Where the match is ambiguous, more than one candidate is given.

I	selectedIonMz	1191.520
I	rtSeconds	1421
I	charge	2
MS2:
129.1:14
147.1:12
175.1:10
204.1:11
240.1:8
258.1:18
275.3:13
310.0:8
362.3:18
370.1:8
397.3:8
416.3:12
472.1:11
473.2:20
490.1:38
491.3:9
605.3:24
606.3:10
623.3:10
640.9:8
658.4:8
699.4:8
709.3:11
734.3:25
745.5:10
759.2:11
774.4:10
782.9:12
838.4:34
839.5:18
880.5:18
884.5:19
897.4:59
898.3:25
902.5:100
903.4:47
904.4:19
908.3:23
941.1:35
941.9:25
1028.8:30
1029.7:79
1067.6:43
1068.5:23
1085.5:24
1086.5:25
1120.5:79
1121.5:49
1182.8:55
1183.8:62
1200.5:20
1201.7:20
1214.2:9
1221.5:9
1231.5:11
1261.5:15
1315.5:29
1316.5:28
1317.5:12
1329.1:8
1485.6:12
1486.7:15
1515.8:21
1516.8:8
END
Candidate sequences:
- AGEEDRGQLEDDAVYEDQSQK (prob. 0.99)
Chemical formula: C96H148N28O43
Bond coverage: 13 of 20
Protein: LIM domain only 7 (Lmo7, A0AAQ4VMW3)
Measured neutral mass: 2381.025 Da
Assigned peaks:
m/z 147.1: y1
m/z 275.3: y2
m/z 362.3: y3
m/z 490.1: y4
m/z 605.3: y5
m/z 734.3: y6
m/z 897.4: y7
m/z 1067.6: y9
m/z 941.1: y16(2+)
m/z 129.1: b2
m/z 258.1: b3
m/z 1085.5: b10
m/z 1200.5: b11
m/z 1315.5: b12
m/z 1485.6: b14
m/z 473.2: y4-NH3
m/z 240.1: b3-H2O
m/z 370.1: b4-NH3
m/z 658.4: b6 or b12(2+)
m/z 880.5: y7-NH3 or b16-H2O(2+)
m/z 1182.8: parent-H2O(2+)
m/z 491.3: y4+i
m/z 606.3: y5+i
m/z 898.3: y7+i
m/z 1316.5: b12+i

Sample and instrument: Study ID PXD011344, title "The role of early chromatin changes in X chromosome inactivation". The sample was sourced from Mus musculus. Sample conditions: strain: TX1072 female embryonic stem cell line or derived clone; material: embryonic stem cell nuclear extract; extract: anti-FLAG immunoprecipitation, on-bead digest. The sample was digested using trypsin. Instrument and fragmentation method: Orbitrap Fusion, HCD. The fragment scans are low resolution (about ±0.5 m/z).